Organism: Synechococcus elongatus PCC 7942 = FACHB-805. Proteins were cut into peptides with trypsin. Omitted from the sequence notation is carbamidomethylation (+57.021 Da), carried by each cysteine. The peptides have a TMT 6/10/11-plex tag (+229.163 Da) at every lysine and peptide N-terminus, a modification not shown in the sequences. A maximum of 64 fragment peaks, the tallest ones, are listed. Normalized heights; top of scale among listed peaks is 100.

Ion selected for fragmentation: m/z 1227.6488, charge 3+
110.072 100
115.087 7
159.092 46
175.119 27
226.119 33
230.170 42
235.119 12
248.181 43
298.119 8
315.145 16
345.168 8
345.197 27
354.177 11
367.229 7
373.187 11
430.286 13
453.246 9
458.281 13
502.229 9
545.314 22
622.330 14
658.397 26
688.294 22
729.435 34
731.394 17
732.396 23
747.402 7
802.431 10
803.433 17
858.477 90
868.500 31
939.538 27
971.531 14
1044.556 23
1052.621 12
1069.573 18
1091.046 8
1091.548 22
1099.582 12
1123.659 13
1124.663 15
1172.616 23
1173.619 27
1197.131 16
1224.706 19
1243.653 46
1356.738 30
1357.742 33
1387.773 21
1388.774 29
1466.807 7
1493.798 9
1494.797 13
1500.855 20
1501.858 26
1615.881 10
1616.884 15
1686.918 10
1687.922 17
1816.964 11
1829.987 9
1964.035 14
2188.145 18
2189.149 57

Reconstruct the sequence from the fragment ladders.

Precursor neutral mass is 3679.925 Da (m/z 1227.6488, charge state 3+).

In the y series, reading runs from the C-terminus and begins at water plus a proton (19.018):
y1 175.119: +156.101 = R
y? 868.500: +693.381 = a gap that this step does not resolve
y? 939.538: +71.038 = A
y? 1052.621: +113.083 = L/I
y? 1123.659: +71.038 = A
y? 1224.706: +101.047 = T
y? 1387.773: +163.067 = Y
y? 1500.855: +113.082 = L/I
y? 1615.881: +115.026 = D
y? 1686.918: +71.037 = A
y? 2188.145: +501.227 = a gap that this step does not resolve
Mass difference, last y ion to MH+: 1492.79 = a gap that this step does not resolve

b ions: N-terminus first, starting mass one proton (1.007):
b1 345.197: +344.190 = D with the terminal +229.16
b2 458.281: +113.084 = L/I
b3 545.314: +87.033 = S
b4 658.397: +113.083 = L/I
b5 729.435: +71.038 = A
b6 858.477: +129.042 = E
b7 1044.556: +186.079 = W
b8 1172.616: +128.060 = Q
b9 1243.653: +71.037 = A
b10 1356.738: +113.085 = L/I
b11 1493.798: +137.060 = H

These singly charged ions give only part of the sequence: DLSLAEWQALH[501.227]ADLYTALA[693.381]R. Read L as L or I.

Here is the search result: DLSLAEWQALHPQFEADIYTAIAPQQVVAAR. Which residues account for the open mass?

Gap 501.227 -> PQFE (501.222)
Gap 693.381 -> PQQVVAA (693.381)
The whole peptide comes to 3679.920 Da, against 3679.925 measured.

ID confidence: very high
Peak identities: 110.072 (imm H), 858.477 (b6), 159.092 (imm W), 1243.653 (b9), 230.170 (tag ion), 729.435 (b5), 226.119 (internal PQ), 1357.742 (b10 13C), 868.500 (y8), 1356.738 (b10), 1388.774 (y13 13C), 939.538 (y9), 1173.619 (b8 13C), 175.119 (y1), 345.197 (b1), 1501.858 (y14 13C), 658.397 (b4), 1172.616 (b8), 1044.556 (b7), 545.314 (b3), 688.294 (internal PQFEAD), 1387.773 (y13), 1500.855 (y14), 1224.706 (y12), 2188.145 (y20), 1687.922 (y16 13C), 315.145 (internal WQ), 1616.884 (y15 13C), 1124.663 (y11 13C), 430.286 (a2), 458.281 (b2), 1123.659 (y11), 1494.797 (b11 13C), 235.119 (internal HP), 1052.621 (y10), 354.177 (internal PQQ), 373.187 (internal PQF), 1686.918 (y16), 1615.881 (y15), 502.229 (internal PQFE), 453.246 (internal PQQV), 1493.798 (b11), 1091.046 (b17^2+), 747.402 (b11^2+)